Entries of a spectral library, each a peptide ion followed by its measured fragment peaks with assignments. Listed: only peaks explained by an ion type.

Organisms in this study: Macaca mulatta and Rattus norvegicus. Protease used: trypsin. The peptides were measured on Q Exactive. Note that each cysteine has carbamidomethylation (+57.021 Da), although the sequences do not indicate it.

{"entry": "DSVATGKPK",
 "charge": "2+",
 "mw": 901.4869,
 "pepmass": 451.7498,
 "mz": [70.066, 72.081, 84.081, 129.102, 130.086, 147.113, 175.071, 186.123, 203.066, 226.154, 240.132, 244.165, 258.144, 284.123, 429.281, 530.327, 601.365, 700.434],
 "intensity": [31.0, 100.0, 42.3, 70.9, 9.5, 28.8, 19.6, 23.8, 18.7, 4.4, 6.2, 20.6, 21.5, 21.0, 6.9, 23.6, 57.2, 6.1],
 "assignment": ["imm. P", "imm. V", "imm. K-NH3", "y(1)-H2O+", "y(1)-NH3+", "y(1)+", "a(2)+", "internal-GK", "b(2)+", "y(2)-H2O+", "internal-SVA-H2O", "y(2)+", "internal-SVA", "b(3)-H2O+", "y(4)+", "y(5)+", "y(6)+", "y(7)+"]}
Est. probability: 99%